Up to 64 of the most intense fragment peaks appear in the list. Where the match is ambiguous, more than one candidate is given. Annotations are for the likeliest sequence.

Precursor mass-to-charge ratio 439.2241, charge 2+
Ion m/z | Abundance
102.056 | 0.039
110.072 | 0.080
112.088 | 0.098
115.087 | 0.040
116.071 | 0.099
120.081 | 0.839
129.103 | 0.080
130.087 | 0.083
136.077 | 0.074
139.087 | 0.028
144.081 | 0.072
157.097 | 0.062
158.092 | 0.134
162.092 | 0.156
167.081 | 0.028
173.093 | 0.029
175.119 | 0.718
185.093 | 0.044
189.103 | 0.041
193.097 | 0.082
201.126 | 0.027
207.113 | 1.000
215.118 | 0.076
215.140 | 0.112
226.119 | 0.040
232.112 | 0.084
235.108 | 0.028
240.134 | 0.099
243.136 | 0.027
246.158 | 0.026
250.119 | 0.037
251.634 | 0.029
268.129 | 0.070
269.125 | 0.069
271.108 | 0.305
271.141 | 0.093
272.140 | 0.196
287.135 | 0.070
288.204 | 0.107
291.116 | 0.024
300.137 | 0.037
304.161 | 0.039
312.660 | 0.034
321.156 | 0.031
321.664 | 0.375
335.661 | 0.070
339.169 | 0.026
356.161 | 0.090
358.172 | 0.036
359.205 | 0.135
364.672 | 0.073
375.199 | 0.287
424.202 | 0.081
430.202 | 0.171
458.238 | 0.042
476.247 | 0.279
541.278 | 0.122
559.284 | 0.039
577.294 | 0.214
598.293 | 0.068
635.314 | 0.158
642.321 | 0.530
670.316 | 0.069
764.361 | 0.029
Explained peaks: 175.119 y1, 359.205 y3, 635.314 y5, 764.361 y6, 243.136 b2, 158.092 y1-NH3, 598.293 b5-H2O, 215.140 a2, 102.056 Imm-E, 112.088 Imm-R-NH3, 120.081 Imm-F
Proposed peptide: LEFEPSR
Confidence in the match: 85%
Formula: C39H60N10O13
Calculated mass: 876.4341 Da
Precursor mass error: -0.6 ppm
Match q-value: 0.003
Taxon: Homo sapiens
Order not shown by the fragments: F3-E4, P5-S6

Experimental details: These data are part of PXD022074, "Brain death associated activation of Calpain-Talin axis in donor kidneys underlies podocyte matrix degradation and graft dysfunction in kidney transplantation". Sample organism: Homo sapiens. Recorded for this sample: run type: fraction series; material: kidney cortex biopsy, pooled; fraction: gel slice 15. The proteins underwent trypsin digestion. Which instrument? Q Exactive HF.